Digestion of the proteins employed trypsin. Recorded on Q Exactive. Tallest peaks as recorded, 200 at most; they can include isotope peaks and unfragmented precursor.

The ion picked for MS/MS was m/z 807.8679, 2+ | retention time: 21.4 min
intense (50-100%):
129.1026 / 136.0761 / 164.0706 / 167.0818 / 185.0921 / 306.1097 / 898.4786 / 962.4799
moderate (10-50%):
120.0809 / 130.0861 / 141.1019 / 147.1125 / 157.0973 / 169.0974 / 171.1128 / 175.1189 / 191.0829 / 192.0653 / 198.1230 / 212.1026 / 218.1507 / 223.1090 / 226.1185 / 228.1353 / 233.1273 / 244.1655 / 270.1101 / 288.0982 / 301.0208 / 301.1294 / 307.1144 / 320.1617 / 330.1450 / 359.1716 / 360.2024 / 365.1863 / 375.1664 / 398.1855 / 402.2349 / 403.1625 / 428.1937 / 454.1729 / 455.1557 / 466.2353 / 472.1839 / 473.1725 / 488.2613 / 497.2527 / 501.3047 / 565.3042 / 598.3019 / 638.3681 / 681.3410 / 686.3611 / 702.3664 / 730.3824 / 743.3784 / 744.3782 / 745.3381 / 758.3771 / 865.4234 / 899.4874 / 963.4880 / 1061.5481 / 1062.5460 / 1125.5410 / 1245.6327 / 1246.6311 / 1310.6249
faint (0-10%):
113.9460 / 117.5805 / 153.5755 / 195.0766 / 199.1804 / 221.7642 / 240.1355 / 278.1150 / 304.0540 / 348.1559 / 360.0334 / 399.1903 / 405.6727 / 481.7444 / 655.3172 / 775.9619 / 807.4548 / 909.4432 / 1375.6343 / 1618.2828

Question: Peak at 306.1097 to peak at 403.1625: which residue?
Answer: Peak-to-peak difference 97.0528; matches proline (P), residue mass 97.0528.

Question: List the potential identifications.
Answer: (+27.99)-YNPSYPYHVTM(+15.99)AK, probability 90%

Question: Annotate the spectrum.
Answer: 129.1026 y1-H2O, 130.0861 y1-NH3, 136.0761 imm. Y, 147.1125 y1, 164.0706 a1, 192.0653 b1, 218.1507 y2, 278.1150 a2, 288.0982 b2-H2O, 306.1097 b2, 307.1144 b2 iso1, 348.1559 y3-NH3, 365.1863 y3, 375.1664 a3, 398.1855 int. PYH, 399.1903 int. PYH iso1, 402.2349 y4-CH4SO, 403.1625 b3, 466.2353 y4, 472.1839 b4-H2O, 473.1725 b4-NH3, 481.7444 y8^2, 497.2527 int. PYHV, 501.3047 y5-CH4SO, 565.3042 y5, 598.3019 int. PYHVT, 638.3681 y6-CH4SO, 655.3172 y11^2, 702.3664 y6, 745.3381 int. PSYPYH, 865.4234 y7, 898.4786 y8-CH4SO, 899.4874 y8-CH4SO iso1, 962.4799 y8, 963.4880 y8 iso1, 1061.5481 y9-CH4SO, 1062.5460 y9-CH4SO iso1, 1125.5410 y9, 1245.6327 y11-CH4SO, 1246.6311 y11-CH4SO iso1

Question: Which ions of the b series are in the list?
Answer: b1, b2 and b3.